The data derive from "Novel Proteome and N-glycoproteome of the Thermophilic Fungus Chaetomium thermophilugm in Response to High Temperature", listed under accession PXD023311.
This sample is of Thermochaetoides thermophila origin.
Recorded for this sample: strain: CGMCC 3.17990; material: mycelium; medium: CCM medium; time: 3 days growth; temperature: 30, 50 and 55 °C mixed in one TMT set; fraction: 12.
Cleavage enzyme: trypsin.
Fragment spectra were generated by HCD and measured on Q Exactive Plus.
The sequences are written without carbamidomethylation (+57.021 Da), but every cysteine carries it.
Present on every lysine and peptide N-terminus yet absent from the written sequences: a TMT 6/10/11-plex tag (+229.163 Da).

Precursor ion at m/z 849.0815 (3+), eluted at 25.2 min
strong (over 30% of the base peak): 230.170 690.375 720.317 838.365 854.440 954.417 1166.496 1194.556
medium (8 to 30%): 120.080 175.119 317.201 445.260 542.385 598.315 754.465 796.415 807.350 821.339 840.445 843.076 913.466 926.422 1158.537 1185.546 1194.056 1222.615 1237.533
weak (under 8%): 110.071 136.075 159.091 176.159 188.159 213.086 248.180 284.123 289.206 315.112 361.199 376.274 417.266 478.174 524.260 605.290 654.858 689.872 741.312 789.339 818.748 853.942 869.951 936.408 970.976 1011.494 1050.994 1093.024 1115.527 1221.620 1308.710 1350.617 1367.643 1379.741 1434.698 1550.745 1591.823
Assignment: SQCDSFPDALKPGCYWR - 0.99
Modified residues: only the fixed ones
Elemental formula: C107[13C]8H171N27[15N]2O32S2
Calculated monoisotopic mass: 2544.2295 Da
Precursor error: -2.7 ppm
Share of listed intensity explained: 79%
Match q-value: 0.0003
Organism: Chaetomium thermophilum
Observed mass: 2544.223 Da
Stretches of unproven order: P7-D8, G13-C14
Identified fragments: 690.38 (y9++); 838.37 (y6); 854.44 (b11++); 230.17 (intact tag); 720.32 (b4); 1166.50 (b8); 954.42 (b6); 807.35 (b5); 796.42 (y11++); 913.47 (y13++); 175.12 (y1); 926.42 (a6); 120.08 (immonium F); 821.34 (y6-NH3); 843.08 (parent-H2O+++); 317.20 (b1); 445.26 (b2); 598.32 (y7++); 542.39 (int(ALK)); 754.47 (int(PDALK)); 1237.53 (b9); 1350.62 (b10); 1591.82 (y11); 869.95 (y12++); 654.86 (y8++); 1050.99 (y15++); 1379.74 (y9); 789.34 (b5-H2O); 213.09 (int(PD)); 605.29 (b3); 741.31 (y5); 1011.49 (b14++); 936.41 (b6-H2O); 1093.02 (b15++); 159.09 (immonium W); 315.11 (int(PGC)); 136.08 (immonium Y); 524.26 (y3); 284.12 (int(PDA)); 970.98 (y14++); 289.21 (a1); 361.20 (y2); 478.17 (int(PGCY)); 1308.71 (y8); 417.27 (a2)